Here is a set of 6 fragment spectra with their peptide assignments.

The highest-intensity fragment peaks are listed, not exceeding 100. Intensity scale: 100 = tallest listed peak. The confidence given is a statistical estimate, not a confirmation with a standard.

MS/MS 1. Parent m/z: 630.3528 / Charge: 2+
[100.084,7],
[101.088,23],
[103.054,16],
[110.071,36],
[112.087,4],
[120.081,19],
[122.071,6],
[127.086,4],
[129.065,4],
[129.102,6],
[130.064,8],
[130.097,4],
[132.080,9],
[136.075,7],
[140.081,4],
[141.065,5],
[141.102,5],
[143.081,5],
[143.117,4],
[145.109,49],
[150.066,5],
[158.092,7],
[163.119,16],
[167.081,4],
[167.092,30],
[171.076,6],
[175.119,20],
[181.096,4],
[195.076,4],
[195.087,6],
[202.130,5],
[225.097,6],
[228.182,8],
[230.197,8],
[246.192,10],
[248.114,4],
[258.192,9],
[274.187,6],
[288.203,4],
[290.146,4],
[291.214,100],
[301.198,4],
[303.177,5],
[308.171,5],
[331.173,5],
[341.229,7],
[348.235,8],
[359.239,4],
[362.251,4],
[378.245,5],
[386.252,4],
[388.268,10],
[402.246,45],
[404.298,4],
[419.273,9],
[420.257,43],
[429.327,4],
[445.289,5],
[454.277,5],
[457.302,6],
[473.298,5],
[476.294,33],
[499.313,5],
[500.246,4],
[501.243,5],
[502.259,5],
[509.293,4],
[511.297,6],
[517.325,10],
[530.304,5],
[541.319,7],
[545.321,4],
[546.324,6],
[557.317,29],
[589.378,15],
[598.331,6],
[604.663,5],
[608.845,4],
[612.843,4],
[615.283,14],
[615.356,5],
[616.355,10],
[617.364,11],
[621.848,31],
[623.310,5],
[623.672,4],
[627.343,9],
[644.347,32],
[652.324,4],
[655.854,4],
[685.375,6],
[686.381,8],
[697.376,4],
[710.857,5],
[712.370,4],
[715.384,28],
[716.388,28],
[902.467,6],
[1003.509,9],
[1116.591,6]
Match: [iTRAQ4plex]-LTWASHEK[iTRAQ4plex]
Estimated confidence: 99%
Ion assignments: 110.071: immonium H, 145.109: cleaved tag, 230.197: a_1+, 258.192: b_1+, 274.187: y_1-NH3+, 291.214: y_1+, 341.229: b_2-H2O+, 359.239: b_2+, 402.246: y_2-H2O+, 420.257: y_2+, 517.325: a_3+, 545.321: b_3+, 557.317: y_3+, 616.355: b_4+, 644.347: y_4+, 685.375: b_5-H2O+, 697.376: y_5-H2O+, 715.384: y_5+

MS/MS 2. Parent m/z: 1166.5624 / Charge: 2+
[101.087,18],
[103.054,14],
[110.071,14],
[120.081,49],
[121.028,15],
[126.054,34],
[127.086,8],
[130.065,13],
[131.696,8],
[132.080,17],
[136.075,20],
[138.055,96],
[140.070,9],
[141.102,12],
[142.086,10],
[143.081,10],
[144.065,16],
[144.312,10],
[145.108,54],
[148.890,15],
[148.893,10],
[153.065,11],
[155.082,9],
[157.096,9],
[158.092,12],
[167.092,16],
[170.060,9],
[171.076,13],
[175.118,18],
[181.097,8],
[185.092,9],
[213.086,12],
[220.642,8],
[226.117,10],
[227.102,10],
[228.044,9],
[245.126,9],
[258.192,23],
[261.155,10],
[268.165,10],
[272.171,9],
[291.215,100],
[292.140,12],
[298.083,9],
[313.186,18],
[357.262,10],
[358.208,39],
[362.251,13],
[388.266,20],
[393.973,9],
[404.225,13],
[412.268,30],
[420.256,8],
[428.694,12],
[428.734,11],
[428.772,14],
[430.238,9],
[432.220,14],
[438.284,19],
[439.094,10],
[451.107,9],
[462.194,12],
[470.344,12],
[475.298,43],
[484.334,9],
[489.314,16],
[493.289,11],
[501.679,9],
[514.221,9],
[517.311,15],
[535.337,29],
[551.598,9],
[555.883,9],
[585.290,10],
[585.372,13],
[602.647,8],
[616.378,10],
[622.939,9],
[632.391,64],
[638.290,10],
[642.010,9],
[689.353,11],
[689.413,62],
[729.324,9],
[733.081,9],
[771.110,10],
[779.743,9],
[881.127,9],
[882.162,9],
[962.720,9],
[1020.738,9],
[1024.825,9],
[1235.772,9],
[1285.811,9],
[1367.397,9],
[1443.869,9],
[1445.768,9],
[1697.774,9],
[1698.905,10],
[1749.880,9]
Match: [iTRAQ4plex]-LATGSDDNC[Carbamidomethyl]AAFFEGPPFK[iTRAQ4plex]
Estimated confidence: 90%
Ion assignments: 120.081: immonium F, 145.108: cleaved tag, 258.192: b_1+, 291.215: y_1+, 412.268: b_3-H2O+, 438.284: y_2+, 535.337: y_3+, 632.391: y_4+, 689.353: b_6+, 689.413: y_5+

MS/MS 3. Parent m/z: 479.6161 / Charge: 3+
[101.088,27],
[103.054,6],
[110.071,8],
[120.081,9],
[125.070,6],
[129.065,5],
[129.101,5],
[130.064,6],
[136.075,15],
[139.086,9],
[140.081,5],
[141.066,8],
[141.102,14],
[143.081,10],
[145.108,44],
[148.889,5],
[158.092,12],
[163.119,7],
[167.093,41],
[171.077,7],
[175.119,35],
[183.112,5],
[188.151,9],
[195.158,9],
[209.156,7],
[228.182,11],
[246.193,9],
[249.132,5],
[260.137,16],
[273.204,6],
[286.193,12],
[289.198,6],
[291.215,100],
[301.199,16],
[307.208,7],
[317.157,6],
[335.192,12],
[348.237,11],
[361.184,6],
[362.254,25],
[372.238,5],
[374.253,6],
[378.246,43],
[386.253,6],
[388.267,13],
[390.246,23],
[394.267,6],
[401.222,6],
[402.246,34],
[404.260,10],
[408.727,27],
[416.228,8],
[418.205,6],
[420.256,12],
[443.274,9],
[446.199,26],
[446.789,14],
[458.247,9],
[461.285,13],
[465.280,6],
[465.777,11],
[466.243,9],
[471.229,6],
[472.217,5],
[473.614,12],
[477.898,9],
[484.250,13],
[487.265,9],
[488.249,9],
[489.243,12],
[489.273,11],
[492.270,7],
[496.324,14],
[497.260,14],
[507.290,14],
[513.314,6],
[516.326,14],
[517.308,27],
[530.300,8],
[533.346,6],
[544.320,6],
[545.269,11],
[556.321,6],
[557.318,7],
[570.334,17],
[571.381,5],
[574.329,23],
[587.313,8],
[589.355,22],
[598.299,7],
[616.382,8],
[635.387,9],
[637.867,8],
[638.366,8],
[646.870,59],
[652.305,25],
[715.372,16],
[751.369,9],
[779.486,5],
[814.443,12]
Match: [iTRAQ4plex]-DGEVIK[iTRAQ4plex]ESK[iTRAQ4plex]
Estimated confidence: 99%
Ion assignments: 145.108: cleaved tag, 260.137: b_1+, 273.204: y_1-H2O+, 291.215: y_1+, 317.157: b_2+, 378.246: y_2+, 390.246: y_4++, 418.205: a_3+, 446.199: b_3+, 446.789: y_5++, 465.777: b_6++, 473.614: parent-H2O+++, 489.273: y_3-H2O+, 496.324: y_6++, 507.290: y_3+, 530.300: b_7++, 545.269: b_4+, 589.355: y_8++, 779.486: y_4+

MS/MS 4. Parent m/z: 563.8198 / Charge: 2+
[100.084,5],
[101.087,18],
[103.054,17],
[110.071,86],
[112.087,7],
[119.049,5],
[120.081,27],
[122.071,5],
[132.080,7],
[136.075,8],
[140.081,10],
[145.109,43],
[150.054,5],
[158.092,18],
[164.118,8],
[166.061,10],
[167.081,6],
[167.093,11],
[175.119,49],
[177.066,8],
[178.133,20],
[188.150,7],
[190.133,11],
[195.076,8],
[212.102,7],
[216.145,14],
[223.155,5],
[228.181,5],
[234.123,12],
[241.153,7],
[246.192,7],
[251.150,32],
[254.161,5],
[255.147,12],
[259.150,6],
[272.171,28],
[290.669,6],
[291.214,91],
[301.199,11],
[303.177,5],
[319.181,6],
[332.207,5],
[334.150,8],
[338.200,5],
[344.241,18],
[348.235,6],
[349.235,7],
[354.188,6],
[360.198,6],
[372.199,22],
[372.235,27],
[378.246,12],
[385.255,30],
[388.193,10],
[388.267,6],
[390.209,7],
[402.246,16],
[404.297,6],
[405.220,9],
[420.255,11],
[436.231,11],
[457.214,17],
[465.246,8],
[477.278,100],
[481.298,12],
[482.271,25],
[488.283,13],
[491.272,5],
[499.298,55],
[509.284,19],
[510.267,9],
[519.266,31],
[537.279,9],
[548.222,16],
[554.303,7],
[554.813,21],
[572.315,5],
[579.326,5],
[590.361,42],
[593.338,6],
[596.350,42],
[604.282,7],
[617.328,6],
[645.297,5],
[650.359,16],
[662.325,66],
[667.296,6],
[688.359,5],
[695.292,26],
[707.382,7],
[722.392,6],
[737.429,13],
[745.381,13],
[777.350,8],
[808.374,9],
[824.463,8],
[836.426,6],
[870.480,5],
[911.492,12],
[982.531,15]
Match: [iTRAQ4plex]-ASSFLGEK[iTRAQ4plex]
Estimated confidence: 99%
Ion assignments: 120.081: immonium F, 145.109: cleaved tag, 188.150: a_1+, 216.145: b_1+, 291.214: y_1+, 303.177: b_2+, 372.199: b_3-H2O+, 390.209: b_3+, 402.246: y_2-H2O+, 420.255: y_2+, 477.278: y_3+, 509.284: a_4+, 519.266: b_4-H2O+, 537.279: b_4+, 554.813: parent-H2O++, 590.361: y_4+, 650.359: b_5+, 707.382: b_6+, 737.429: y_5+, 824.463: y_6+, 836.426: b_7+, 911.492: y_7+

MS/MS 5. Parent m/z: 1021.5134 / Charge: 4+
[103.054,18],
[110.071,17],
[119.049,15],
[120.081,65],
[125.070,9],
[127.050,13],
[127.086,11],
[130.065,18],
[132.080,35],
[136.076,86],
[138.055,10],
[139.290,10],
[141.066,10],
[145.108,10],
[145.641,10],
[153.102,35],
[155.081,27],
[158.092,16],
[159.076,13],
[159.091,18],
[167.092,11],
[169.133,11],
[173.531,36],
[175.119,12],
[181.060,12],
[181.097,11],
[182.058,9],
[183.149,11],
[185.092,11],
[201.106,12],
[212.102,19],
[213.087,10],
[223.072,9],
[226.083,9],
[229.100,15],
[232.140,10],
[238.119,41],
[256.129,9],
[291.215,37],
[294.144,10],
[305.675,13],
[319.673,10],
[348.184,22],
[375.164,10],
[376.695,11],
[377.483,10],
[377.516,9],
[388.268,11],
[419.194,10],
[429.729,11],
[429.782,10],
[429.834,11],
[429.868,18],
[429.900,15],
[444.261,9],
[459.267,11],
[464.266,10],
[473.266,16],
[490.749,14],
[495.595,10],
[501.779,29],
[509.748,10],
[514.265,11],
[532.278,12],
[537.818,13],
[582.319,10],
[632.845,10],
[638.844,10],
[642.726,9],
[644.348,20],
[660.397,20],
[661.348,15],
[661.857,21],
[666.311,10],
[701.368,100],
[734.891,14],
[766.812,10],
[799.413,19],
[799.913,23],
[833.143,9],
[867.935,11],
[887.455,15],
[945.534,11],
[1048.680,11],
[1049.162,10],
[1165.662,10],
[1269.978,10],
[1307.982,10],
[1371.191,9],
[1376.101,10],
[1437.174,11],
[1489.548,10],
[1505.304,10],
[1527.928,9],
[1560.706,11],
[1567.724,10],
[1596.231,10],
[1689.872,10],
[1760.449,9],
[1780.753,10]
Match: [iTRAQ4plex]-QK[iTRAQ4plex]DLGDGVYGFEYYPMVPGTYIVTITWGGQNIGR
Estimated confidence: 90%
Ion assignments: 120.081: immonium F, 136.076: immonium Y, 145.108: cleaved tag, 158.092: y_1-NH3+, 159.091: immonium W, 175.119: y_1+, 232.140: y_2+, 238.119: int. PGT-H2O, 256.129: int. PGT, 419.194: int. PGTY, 459.267: y_4+, 464.266: b_6-H2O++, 473.266: b_6++, 501.779: b_7++, 532.278: int. PGTYI, 632.845: b_9++, 644.348: y_6+, 660.397: b_3+, 661.348: b_10++, 701.368: y_7+, 734.891: b_11++, 799.413: b_12++, 799.913: b_12++ isotope, 887.455: y_8+, 945.534: b_6+

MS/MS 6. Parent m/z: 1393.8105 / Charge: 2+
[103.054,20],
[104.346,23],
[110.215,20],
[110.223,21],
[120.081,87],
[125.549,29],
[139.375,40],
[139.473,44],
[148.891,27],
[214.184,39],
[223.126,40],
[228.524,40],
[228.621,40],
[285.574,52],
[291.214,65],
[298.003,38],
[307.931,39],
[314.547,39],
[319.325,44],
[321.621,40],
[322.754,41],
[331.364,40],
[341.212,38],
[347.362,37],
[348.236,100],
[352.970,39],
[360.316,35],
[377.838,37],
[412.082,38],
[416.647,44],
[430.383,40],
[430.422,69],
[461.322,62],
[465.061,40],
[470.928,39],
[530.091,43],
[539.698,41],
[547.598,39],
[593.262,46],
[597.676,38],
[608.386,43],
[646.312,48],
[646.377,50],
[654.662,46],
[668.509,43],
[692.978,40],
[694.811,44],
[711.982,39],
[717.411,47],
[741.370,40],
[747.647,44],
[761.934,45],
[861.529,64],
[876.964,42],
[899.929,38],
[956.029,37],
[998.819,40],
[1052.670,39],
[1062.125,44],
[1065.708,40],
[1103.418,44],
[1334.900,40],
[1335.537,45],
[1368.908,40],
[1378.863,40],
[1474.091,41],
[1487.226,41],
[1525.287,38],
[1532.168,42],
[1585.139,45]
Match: [iTRAQ4plex]-DK[iTRAQ4plex]NALQNIILYHLTPGVFIGK[iTRAQ4plex]
Estimated confidence: 90%
Ion assignments: 120.081: immonium F, 291.214: y_1+, 348.236: y_2+, 461.322: y_3+, 608.386: y_4+, 646.377: b_3+, 717.411: b_4+, 861.529: y_7+, 1062.125: y_18-H2O++

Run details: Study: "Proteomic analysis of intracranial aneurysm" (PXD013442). Sample source (organism): Homo sapiens. Sample conditions: material: brain vessel tissue; groups in itraq mix: control and three intracranial aneurysm subgroups (pooled). Proteolytic enzyme: trypsin. Instrument = LTQ Orbitrap; fragmentation = HCD.